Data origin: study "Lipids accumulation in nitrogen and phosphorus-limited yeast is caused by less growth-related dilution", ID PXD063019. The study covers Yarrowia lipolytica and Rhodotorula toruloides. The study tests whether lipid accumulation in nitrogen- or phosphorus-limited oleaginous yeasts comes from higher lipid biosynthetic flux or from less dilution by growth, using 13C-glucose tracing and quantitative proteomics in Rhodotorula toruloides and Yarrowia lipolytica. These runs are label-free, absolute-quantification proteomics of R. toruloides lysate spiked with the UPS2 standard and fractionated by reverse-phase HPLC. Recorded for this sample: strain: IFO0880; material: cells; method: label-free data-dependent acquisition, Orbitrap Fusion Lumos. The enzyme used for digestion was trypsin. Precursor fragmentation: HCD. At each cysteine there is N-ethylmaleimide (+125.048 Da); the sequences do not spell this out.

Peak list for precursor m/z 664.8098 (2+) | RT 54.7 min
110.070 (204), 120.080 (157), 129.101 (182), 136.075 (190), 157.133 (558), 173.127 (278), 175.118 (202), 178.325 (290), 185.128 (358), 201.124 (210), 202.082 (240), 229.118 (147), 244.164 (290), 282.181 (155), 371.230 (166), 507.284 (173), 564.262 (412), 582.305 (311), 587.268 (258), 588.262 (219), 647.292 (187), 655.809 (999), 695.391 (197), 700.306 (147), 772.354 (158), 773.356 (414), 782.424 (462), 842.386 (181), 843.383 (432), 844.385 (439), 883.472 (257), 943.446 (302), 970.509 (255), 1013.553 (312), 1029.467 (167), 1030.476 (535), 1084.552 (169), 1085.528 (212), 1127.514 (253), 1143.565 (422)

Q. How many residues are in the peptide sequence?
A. It contains 11 residues.

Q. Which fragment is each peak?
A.
m/z 175.118: y1 +R
m/z 582.305: y4 +MLY
m/z 695.391: y5 +L
m/z 782.424: y6 +S
m/z 883.472: y7 +T
m/z 970.509: y8 +S
m/z 1085.528: y9 +D
m/z 655.809: precursor-H2O^2
m/z 136.075: immonium Y

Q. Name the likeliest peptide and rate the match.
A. QDDSTSLMLYR [very high, 99%]

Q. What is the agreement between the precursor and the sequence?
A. Compared with the calculated m/z (664.8112), the error amounts to -2.1 ppm.

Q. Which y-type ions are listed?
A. y1, y4, y5, y6, y7, y8 and y9.

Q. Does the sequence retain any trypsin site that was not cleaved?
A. None present.